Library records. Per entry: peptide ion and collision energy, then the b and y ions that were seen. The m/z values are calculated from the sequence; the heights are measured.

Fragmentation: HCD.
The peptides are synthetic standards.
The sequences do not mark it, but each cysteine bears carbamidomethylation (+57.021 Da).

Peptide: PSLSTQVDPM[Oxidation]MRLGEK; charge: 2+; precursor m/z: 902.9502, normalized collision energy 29
147.113 11 y1
185.092 18 b2
298.176 11 b3
385.208 15 b4
596.297 11 y10 2+
614.314 10 b6
713.383 11 b7
754.366 16 y13 2+
810.908 12 y14 2+
828.410 52 b8
829.897 11 b15 2+
854.424 12 y15 2+
977.491 100 y8
1092.518 35 y9
1191.586 21 y10
1319.645 14 y11
1420.692 8 y12

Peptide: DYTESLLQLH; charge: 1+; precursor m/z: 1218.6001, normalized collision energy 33
156.077 100 y1
269.161 48 y2
279.098 15 b2
380.145 24 b3
397.219 37 y3
509.188 19 b4
510.303 42 y4
596.220 38 b5
623.388 9 y5
709.304 42 b6
710.420 13 y6
822.388 36 b7
839.462 3 y7
940.510 5 y8
950.447 9 b8
1063.531 6 b9
1103.573 5 y9

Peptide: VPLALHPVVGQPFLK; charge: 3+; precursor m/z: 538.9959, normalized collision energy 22
147.113 2 y1
197.128 21 b2
260.197 2 y2
310.213 3 b3
316.200 2 b6 2+
316.692 1 y5 2+
364.726 6 b7 2+
381.250 2 b4
394.737 1 y7 2+
407.265 1 y3
414.261 14 b8 2+
463.795 5 b9 2+
492.305 1 b10 2+
492.797 45 y9 2+
494.334 1 b5
504.318 4 y4
556.335 3 b11 2+
561.327 4 y10 2+
604.861 1 b12 2+
617.869 7 y11 2+
631.393 14 b6
653.388 27 y12 2+
678.395 2 b13 2+
689.398 7 y6
709.930 100 y13 2+
734.937 1 b14 2+
758.456 80 y14 2+
788.466 15 y7
887.535 1 y8
984.588 8 y9
1111.662 1 b11
1121.647 1 y10
1234.731 1 y11

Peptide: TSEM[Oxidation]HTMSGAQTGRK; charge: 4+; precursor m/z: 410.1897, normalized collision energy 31
147.113 27 y1
189.087 44 b2
231.145 8 y4 2+
295.174 6 y5 2+
330.693 7 y6 2+
360.235 28 y3
402.720 10 y8 2+
461.283 100 y4
468.240 7 y9 2+
587.293 11 y11 2+
589.342 62 y5
717.400 8 y7
804.432 21 y8

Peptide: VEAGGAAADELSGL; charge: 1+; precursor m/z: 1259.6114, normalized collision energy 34
132.102 7 y1
189.123 10 y2
229.118 44 b2
276.155 21 y3
357.177 16 b4
389.239 14 y4
414.198 26 b5
485.235 96 b6
518.282 4 y5
556.273 100 b7
627.310 37 b8
633.309 3 y6
742.337 50 b9
871.379 33 b10
984.463 5 b11